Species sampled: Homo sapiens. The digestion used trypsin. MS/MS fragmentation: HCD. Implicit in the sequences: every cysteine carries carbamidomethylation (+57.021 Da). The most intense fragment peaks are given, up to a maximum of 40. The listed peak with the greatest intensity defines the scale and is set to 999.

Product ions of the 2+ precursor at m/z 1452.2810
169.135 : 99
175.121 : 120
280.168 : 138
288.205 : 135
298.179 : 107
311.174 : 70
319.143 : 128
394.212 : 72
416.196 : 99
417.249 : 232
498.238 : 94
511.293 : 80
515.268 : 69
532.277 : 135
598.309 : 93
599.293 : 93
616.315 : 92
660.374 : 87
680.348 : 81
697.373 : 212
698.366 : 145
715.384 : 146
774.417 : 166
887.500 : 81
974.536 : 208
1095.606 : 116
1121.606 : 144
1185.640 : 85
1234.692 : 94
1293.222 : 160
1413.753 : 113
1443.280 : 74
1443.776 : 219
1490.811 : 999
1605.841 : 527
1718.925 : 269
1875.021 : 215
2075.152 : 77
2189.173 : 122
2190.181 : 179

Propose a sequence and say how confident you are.
GFNPVTVNSLGVLN(+0.98)GAQLFSLNKDELR
P(correct): 0.99

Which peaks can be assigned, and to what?
  175.12 y1
  280.17 int PVT-H2O
  288.21 y2
  298.18 int PVT
  311.17 int NPV
  319.14 b3
  416.20 b4
  417.25 y3
  498.24 b5-NH3
  511.29 int PVTVN
  515.27 b5
  532.28 y4
  598.31 b6-H2O
  599.29 b6-NH3
  616.32 b6
  660.37 y5
  697.37 b7-H2O
  715.38 b7
  774.42 y6
  887.50 y7
  974.54 y8
  1121.61 y9
  1185.64 b12
  1234.69 y10
  1293.22 y24(2+)
  1413.75 b14
  1443.28 parent-H2O(2+)
  1443.78 parent-NH3(2+)
  1490.81 y13
  1605.84 y14
  1718.93 y15
  1875.02 y17
  2189.17 y20
  2190.18 y20 isotope

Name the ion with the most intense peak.
m/z 1490.811: y13, the last 13 residues (GAQLFSLNKDELR), charge 1+.

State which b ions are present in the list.
b3, b4, b5, b6, b7, b12 and b14.

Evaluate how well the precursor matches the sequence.
Against the calculated m/z of 1452.2667, the error is +9.8 ppm.

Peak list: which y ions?
y1, y2, y3, y4, y5, y6, y7, y8, y9, y10, y13, y14, y15, y17, y20 and y24.